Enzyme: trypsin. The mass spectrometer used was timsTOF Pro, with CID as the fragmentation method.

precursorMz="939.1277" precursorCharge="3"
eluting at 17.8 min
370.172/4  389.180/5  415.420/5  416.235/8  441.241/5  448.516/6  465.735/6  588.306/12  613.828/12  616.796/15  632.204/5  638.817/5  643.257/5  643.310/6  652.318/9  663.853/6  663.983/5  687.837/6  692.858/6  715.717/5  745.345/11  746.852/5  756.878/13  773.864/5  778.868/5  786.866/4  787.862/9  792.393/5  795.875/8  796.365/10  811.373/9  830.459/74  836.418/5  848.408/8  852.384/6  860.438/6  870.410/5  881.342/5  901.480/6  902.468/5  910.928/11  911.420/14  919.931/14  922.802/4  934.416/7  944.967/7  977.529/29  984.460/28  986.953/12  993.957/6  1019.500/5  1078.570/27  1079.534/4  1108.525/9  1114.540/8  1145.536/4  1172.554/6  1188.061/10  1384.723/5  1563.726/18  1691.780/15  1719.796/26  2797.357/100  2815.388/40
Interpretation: [+27.9949]-VKNAFGDGLSQSAEGTFTFPADVTTVK
Conf.: 25%
Alternative assignments: none close
Measured neutral mass: 2814.361 Da
Assigned peaks: b4 = 441.241, b9++ = 465.735, b5 = 588.306, b12++ = 616.796, b13-H2O++ = 643.310, b13++ = 652.318, y12++ = 663.853, b15++ = 745.345, y14++ = 756.878, b16-H2O++ = 786.866, y15++ = 792.393, b16++ = 795.875, y8 = 830.459, b18-H2O++ = 910.928, b18-NH3++ = 911.420, b18++ = 919.931, y9 = 977.529, b19-H2O++ = 984.460, y20-H2O++ = 1019.500, y10 = 1078.570, y22++ = 1114.540, b11 = 1145.536, y23++ = 1188.061, b17-H2O = 1719.796